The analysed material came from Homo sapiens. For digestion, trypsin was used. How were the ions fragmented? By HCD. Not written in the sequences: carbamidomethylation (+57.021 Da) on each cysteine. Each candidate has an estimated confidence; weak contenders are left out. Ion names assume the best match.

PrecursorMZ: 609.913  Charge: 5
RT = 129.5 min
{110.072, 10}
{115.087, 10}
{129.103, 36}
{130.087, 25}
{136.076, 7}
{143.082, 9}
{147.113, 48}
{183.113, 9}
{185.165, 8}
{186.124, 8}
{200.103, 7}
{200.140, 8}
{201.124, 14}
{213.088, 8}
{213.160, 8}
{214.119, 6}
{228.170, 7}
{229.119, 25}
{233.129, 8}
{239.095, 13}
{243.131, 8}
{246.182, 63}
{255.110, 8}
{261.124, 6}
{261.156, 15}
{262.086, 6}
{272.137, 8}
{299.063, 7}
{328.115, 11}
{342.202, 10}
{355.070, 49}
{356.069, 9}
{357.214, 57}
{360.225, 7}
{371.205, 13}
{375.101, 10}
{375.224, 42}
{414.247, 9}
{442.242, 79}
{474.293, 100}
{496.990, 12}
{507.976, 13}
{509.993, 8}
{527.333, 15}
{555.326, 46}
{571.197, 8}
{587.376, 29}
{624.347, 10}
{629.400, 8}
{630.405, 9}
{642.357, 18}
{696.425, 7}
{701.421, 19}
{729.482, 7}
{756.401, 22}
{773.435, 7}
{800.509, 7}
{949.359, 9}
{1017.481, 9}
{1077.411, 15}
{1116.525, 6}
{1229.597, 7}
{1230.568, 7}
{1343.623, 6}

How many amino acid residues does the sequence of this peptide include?
Its length is 26 residues.

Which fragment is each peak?
  147.113 y1
  246.182 y2
  375.224 y3
  474.293 y4
  587.376 y5
  701.421 y6
  272.137 b2
  371.205 b3
  442.242 b4
  555.326 b5
  642.357 b6
  756.401 b7
  1017.481 b9
  129.103 y1-H2O
  130.087 y1-NH3
  228.170 y2-H2O
  357.214 y3-H2O
  255.110 b2-NH3
  624.347 b6-H2O
  414.247 a4
  527.333 a5
  183.113 int(LS-H2O)
  185.165 int(VI-CO)
  186.124 int(NV-CO)
  201.124 int(LS)
  213.088 int(PD)
  213.160 int(VI)
  214.119 int(NV)
  229.119 int(ID)
  233.129 int(PY-CO)
  261.124 int(PY)
  262.086 int(NM(ox))
  328.115 int(PDD)
  342.202 int(LVE)
  571.197 int(PDDEN)
  136.076 immonium Y

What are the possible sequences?
DRVALSNM(ox)NVIDRKPYPDDENLVEVK - 99%

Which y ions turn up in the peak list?
y1, y2, y3, y4, y5 and y6.

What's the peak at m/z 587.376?
The m/z 587.376 peak is y5, meaning the last 5 residues (LVEVK), charge 1+.